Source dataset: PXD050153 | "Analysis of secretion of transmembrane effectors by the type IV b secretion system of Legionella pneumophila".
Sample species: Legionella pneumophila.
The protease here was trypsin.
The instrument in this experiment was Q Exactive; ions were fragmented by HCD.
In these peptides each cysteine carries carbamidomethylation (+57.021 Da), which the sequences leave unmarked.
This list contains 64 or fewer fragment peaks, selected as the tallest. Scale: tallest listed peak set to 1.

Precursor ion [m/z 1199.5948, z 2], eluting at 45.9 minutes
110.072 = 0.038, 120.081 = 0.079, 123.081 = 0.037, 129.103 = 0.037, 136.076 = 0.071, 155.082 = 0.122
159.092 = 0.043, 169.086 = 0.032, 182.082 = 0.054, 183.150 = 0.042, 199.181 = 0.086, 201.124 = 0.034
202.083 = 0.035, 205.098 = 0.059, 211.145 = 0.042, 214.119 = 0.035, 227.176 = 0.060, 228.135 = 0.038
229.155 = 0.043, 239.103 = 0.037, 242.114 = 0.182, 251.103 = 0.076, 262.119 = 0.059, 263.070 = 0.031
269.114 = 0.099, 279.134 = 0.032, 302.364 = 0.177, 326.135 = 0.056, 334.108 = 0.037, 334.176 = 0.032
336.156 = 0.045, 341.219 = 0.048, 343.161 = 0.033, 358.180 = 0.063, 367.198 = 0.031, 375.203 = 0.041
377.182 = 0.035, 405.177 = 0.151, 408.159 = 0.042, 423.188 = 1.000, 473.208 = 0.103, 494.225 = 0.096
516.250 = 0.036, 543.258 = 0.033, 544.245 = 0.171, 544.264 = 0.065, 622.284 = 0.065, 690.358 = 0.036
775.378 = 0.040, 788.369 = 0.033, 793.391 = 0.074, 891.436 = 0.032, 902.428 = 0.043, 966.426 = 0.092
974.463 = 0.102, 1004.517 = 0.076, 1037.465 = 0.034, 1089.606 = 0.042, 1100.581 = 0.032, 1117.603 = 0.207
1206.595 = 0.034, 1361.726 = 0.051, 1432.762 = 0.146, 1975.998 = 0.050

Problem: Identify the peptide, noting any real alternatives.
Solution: LINSPDINHLPFAPIM(ox)DAPGSY
Estimated confidence: 99%

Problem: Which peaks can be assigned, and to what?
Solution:
y4 423.188
b10 1117.603
int. PGS 242.114
int. PIM(ox)DA 544.245
y4-H2O 405.177
b13 1432.762
int. PG 155.082
int. PIM(ox)D 473.208
y2 269.114
y5 494.225
y9 966.426
a2 199.181
imm. F 120.081
y2-H2O 251.103
b9 1004.517
imm. Y 136.076
int. PIM(ox) 358.180
b2 227.176
y3 326.135
y1 182.082
b12 1361.726
b18 1975.998
b3 341.219
y9-CH4SO 902.428
int. LP 211.145
a10 1089.606
int. LP-CO 183.150
imm. H 110.072
int. IN 228.135
int. M(ox)DA 334.108
int. PDINHL 690.358
int. NS 202.083
y10 1037.465
int. DIN 343.161
b10-NH3 1100.581
int. M(ox)D 263.070

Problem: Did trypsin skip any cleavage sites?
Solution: Zero missed sites.

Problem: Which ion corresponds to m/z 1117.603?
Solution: The peak at m/z 1117.603 is b10: the first 10 residues (LINSPDINHL), charge 1+.

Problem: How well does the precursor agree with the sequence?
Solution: The error is +3.2 ppm relative to the theoretical m/z of 1199.5910.

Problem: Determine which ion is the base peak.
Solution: The ion at m/z 423.188 is y4, corresponding to the last 4 residues (PGSY), charge 1+.